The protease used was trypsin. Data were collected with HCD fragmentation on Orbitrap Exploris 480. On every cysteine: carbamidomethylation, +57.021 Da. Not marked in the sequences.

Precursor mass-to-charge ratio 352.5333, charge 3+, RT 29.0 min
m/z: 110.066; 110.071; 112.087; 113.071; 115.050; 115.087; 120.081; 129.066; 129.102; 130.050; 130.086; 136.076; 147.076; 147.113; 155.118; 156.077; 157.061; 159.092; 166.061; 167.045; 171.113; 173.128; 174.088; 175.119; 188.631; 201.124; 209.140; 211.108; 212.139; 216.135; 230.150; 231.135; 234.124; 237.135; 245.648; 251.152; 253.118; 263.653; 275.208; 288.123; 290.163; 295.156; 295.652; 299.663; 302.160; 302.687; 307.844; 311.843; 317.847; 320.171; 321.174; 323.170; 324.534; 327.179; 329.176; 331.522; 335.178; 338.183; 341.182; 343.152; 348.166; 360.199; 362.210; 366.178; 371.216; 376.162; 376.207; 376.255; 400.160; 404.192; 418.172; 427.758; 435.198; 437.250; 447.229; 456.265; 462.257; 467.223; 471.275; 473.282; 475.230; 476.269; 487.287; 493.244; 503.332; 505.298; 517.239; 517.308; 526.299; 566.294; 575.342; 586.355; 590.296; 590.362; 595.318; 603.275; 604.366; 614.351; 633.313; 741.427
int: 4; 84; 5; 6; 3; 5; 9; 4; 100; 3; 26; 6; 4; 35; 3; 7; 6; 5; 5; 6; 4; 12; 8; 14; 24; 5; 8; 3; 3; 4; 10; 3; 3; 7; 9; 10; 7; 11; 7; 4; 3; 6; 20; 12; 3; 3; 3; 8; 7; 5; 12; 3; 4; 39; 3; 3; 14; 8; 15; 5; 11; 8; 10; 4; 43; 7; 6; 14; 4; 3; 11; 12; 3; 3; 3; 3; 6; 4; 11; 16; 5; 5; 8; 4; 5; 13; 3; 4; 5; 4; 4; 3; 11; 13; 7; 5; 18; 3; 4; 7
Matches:
1) NSLHVETKK - 99%
Elemental formula: C45H78N14O15 | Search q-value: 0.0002
Assignments: H immonium = 110.071 | y1-H2O = 129.102 | y1-NH3 = 130.086 | y1 = 147.113 | a2 = 174.088 | y3++ = 188.631 | y2 = 275.208 | y5++ = 302.687 | internal-SLH-H2O = 320.171 | internal-SLH = 338.183 | internal-HVE-H2O = 348.166 | y6-H2O++ = 362.210 | internal-HVE = 366.178 | y6++ = 371.216 | y3 = 376.255 | y7++ = 427.758 | b4-NH3 = 435.198 | internal-SLHV = 437.250 | internal-HVET = 467.223 | y8++ = 471.275 | y4-H2O = 487.287 | y4 = 505.298 | y5-H2O = 586.355 | y5 = 604.366 | y6 = 741.427